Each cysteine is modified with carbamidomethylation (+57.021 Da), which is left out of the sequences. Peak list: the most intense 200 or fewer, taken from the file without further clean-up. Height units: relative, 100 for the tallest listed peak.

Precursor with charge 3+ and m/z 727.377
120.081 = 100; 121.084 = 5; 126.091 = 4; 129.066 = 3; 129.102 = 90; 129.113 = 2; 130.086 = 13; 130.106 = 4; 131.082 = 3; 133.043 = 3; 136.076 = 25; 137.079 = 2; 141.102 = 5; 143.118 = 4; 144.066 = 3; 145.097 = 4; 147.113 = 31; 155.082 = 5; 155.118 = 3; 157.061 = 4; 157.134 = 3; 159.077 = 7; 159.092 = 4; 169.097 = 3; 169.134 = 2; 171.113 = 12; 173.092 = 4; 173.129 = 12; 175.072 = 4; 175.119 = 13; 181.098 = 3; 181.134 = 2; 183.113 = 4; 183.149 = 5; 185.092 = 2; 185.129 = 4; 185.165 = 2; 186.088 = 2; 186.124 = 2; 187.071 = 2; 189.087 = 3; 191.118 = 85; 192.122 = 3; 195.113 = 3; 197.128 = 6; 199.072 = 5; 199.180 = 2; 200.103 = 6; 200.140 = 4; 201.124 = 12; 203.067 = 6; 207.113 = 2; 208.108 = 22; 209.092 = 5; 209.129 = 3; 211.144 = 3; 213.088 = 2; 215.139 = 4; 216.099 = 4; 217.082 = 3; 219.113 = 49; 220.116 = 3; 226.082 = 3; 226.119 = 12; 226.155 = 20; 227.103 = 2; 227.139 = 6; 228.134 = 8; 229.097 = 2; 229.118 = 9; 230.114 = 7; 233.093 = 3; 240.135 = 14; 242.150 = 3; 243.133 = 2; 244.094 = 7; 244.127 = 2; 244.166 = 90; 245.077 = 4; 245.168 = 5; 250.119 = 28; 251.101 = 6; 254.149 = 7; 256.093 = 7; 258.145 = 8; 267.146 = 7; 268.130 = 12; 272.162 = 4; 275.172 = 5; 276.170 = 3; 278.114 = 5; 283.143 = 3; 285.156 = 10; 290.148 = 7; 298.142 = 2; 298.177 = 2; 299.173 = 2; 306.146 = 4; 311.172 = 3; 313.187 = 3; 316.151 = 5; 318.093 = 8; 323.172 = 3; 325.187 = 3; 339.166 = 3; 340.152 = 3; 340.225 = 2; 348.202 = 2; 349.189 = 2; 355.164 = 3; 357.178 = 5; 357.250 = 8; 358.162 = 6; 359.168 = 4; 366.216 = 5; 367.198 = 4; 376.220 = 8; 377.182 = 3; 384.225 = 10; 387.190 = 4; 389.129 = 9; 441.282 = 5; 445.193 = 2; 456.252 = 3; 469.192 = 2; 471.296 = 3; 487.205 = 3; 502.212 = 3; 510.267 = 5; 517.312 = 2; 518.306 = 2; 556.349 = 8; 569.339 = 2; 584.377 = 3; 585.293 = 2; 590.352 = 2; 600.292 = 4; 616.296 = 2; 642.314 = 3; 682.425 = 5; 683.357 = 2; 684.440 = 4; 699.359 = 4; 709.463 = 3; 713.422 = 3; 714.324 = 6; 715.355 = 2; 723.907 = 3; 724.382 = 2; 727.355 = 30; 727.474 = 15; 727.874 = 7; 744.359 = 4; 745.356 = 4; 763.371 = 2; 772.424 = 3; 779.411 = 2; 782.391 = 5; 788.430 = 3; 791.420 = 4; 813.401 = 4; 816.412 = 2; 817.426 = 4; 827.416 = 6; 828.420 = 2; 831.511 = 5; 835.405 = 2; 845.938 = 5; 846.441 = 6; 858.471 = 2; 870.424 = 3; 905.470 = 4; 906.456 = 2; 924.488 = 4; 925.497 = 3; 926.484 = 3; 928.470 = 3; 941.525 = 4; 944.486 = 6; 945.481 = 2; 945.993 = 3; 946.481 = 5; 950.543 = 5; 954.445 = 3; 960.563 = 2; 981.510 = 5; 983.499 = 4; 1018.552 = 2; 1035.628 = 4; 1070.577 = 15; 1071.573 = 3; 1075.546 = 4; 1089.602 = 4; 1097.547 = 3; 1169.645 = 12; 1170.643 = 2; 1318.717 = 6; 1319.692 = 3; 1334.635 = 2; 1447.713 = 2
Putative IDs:
1. AFASLDEKTQEEFKAQLPK (confident, 99%)
Mods: none; Formula: C98H154N24O32; Theoretical neutral mass: 2179.1161 Da; Explained intensity: 45%; Cleavages seen: 13 of 18; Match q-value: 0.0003; Source protein: Formiminotransferase-cyclodeaminase family protein (TDE_0046, Q73RN9); Position in protein: 51-69; Residues whose order the peaks leave open: A1-F2, K8-Q10, A15-Q16
Fragment matches: 120.081 is immonium F, 121.084 is immonium F M+1, 129.102 is y1-H2O, 130.086 is y1-NH3, 130.106 is y1-H2O M+1, 147.113 is y1, 191.118 is a2, 192.122 is a2 M+1, 219.113 is b2, 220.116 is b2 M+1, 226.155 is y2-H2O, 227.139 is y2-NH3, 244.166 is y2, 245.168 is y2 M+1, 254.149 is ASL-H2O internal, 272.162 is ASL internal, 290.148 is b3, 298.142 is SLD-H2O internal, 306.146 is FAS internal, 313.187 is AQL internal, 316.151 is SLD internal, 340.152 is LDE-H2O internal, 340.225 is y3-NH3, 349.189 is a4, 357.250 is y3, 358.162 is LDE internal, 377.182 is b4, 387.190 is ASLD internal, 441.282 is KAQL internal, 445.193 is SLDE internal, 556.349 is y5, 684.440 is y6, 723.907 is y12++, 779.411 is y13-H2O++, 788.430 is y13++, 831.511 is y7, 845.938 is y14++, 846.441 is y14++ M+1, 945.993 is y16++, 981.510 is y17++, 1089.602 is y9

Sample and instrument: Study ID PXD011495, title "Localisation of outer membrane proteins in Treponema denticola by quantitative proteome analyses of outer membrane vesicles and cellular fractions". Organism(s): Treponema denticola ATCC 35405. Sample details: strain: ATCC 35405. Peptides were produced with trypsin as the protease. Fragment spectra were generated by HCD and measured on Q Exactive.